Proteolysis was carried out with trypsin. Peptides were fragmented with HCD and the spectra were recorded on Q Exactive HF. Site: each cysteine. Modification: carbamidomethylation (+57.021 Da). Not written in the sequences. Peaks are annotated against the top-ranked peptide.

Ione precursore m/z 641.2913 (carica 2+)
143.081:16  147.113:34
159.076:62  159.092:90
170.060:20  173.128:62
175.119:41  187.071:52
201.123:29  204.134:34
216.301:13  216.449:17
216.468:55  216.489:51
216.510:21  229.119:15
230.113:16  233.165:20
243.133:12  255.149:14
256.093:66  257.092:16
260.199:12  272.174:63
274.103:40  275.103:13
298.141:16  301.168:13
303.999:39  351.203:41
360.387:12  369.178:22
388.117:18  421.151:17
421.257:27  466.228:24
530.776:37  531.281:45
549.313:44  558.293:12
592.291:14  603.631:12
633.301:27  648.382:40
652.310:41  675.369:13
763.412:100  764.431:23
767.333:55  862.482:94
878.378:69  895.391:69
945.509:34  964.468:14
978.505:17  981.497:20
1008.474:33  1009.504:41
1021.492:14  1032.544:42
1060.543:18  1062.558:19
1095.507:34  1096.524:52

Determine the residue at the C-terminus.
Lysine (K)

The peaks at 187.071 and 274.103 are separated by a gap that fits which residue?
The gap equals 87.032 and corresponds to serine (S), which has a residue mass of 87.032.

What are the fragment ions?
147.113 y1 +K; 204.134 y2 +G; 351.203 y3 +F; 466.228 y4 +D; 652.310 y5 +W; 767.333 y6 +D; 895.391 y7 +Q; 1008.474 y8 +L; 1095.507 y9 +S; 187.071 b2 +DA; 274.103 b3 +S; 256.093 b3-H2O; 369.178 b4-H2O; 159.076 a2; 159.092 Imm-W

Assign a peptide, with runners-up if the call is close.
DASLQDWDFGK
Confidence: 0.99

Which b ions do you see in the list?
b2 and b3.